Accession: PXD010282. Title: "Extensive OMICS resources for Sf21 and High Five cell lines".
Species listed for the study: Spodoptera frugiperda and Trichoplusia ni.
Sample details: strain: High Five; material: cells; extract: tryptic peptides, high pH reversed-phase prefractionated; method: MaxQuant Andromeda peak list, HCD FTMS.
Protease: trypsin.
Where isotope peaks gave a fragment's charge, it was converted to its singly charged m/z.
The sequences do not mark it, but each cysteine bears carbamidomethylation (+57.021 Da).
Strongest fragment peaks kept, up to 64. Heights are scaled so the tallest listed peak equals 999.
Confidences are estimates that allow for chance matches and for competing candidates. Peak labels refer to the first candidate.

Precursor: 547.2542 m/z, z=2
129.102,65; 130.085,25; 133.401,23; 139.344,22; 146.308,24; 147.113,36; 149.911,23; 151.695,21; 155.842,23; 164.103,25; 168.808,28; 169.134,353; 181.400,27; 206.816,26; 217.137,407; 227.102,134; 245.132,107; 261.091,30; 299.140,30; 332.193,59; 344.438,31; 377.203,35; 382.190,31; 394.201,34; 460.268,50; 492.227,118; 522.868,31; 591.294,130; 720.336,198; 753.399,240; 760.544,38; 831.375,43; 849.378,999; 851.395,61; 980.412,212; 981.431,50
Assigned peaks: 147.113 = y1 +K, 332.193 = y4 +GGA, 492.227 = y5 +C, 591.294 = y6 +V, 720.336 = y7 +E, 849.378 = y8 +E, 980.412 = y9 +M, 245.132 = b2 +LM, 129.102 = y1-H2O, 130.085 = y1-NH3, 831.375 = y8-H2O, 217.137 = a2, 261.091 = int ME
Hits:
1. LMEEVCGGAK: almost certain, 99%
Error: -0.5 ppm | Precursor neutral mass: 1092.494 Da | Order taken from the database: G7-A9